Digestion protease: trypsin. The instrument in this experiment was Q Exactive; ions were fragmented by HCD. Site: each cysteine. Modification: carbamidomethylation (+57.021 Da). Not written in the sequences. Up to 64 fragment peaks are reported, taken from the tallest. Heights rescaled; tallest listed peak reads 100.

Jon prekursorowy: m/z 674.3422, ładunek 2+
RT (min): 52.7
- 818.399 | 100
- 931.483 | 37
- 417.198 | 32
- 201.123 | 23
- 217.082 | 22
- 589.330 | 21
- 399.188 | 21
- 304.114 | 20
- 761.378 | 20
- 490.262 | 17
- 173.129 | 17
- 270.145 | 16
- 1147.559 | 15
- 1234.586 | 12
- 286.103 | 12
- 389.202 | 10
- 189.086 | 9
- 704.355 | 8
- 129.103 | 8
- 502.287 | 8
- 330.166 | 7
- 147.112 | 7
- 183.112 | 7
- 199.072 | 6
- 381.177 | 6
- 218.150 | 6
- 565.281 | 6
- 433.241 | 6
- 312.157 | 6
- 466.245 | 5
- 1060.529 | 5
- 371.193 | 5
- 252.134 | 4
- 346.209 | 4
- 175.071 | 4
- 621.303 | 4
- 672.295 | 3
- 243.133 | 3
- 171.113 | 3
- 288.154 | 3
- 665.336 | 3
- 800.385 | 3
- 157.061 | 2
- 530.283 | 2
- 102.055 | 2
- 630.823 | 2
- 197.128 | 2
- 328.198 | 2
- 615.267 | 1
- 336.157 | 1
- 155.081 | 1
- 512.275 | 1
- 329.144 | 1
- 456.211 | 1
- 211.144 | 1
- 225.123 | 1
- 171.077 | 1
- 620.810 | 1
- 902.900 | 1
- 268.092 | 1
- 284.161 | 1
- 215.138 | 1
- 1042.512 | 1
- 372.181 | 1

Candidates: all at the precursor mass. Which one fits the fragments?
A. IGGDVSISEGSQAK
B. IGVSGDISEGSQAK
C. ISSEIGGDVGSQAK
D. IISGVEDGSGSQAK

C fits best. How many b and y ions does each candidate match? 7 for A, 7 for B, 18 for C and 6 for D.

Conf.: 0.99
Fragment ions:
102.055,immonium E
129.103,y1-H2O
147.112,y1
157.061,int. SS-H2O
171.113,int. IG
173.129,a2
175.071,int. SS
183.112,b2-H2O
189.086,int. SE-CO
199.072,int. SE-H2O
201.123,b2
215.138,int. EI-CO
217.082,int. SE
218.150,y2
225.123,int. EI-H2O
243.133,int. EI
270.145,b3-H2O
286.103,int. SSE-H2O
288.154,b3
304.114,int. SSE
312.157,int. SEI-H2O
328.198,y3-H2O
329.144,int. GGDV
330.166,int. SEI
346.209,y3
389.202,a4
399.188,b4-H2O
417.198,b4
433.241,y4
466.245,y10(2+)
490.262,y5
502.287,a5
512.275,b5-H2O
530.283,b5
565.281,y12-H2O(2+)
589.330,y6
665.336,precursor-H2O(2+)
704.355,y7
761.378,y8
800.385,y9-H2O
818.399,y9
931.483,y10
1042.512,y11-H2O
1060.529,y11
1147.559,y12
1234.586,y13